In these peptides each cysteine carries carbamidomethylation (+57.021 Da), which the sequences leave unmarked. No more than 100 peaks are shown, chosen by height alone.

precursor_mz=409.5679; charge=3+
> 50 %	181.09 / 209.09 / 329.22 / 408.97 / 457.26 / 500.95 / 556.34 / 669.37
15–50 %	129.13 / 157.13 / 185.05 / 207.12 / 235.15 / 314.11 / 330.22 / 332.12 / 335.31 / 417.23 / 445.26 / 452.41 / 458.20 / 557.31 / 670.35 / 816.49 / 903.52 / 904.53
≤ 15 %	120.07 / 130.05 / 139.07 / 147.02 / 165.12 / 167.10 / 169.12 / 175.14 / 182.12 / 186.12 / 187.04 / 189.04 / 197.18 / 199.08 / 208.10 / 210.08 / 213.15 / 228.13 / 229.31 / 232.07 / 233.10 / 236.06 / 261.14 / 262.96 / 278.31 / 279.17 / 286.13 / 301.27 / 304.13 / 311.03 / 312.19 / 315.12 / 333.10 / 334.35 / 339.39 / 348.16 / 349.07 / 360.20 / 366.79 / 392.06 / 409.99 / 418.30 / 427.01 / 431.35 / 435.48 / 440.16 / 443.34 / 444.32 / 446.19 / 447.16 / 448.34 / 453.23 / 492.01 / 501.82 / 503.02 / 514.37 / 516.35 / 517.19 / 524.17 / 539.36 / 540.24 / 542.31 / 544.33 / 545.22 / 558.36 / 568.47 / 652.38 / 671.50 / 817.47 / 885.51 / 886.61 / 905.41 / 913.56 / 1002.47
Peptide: EPPSFLVKPGR
How sure: very high
Runners-up: none close
Mods: none
Elemental formula: C57H91N15O15
Calculated monoisotopic mass: 1225.6819 Da
Error: -0.0 ppm
Bond coverage: 10 of 10
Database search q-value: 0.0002
Precursor neutral mass: 1225.682 Da
Fragment ions: 175.14 = y1 +R, 232.07 = y2 +G, 329.22 = y3 +P, 457.26 = y4 +K, 556.34 = y5 +V, 669.37 = y6 +L, 335.31 = y6^2, 816.49 = y7 +F, 903.52 = y8 +S, 452.41 = y8^2, 500.95 = y9^2 +P, 334.35 = y9^3, 366.79 = y10^3 +P, 157.13 = y1-H2O, 312.19 = y3-NH3, 209.09 = b2-H2O, 199.08 = a2, 120.07 = imm. F, 458.20 = y4 isotope, 557.31 = y5 isotope, 670.35 = y6 isotope, 817.47 = y7 isotope, 904.53 = y8 isotope

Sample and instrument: This one is from Homo sapiens. Sample details: material: skeletal muscle biopsy; clinical group: healthy (no neuromuscular disorder); extract: whole tissue protein lysate, tryptic digest. Digestion was done with trypsin. Fragment spectra were generated by HCD and measured on Orbitrap Fusion Lumos. Fragment masses are of low resolution, good to about 0.5 m/z.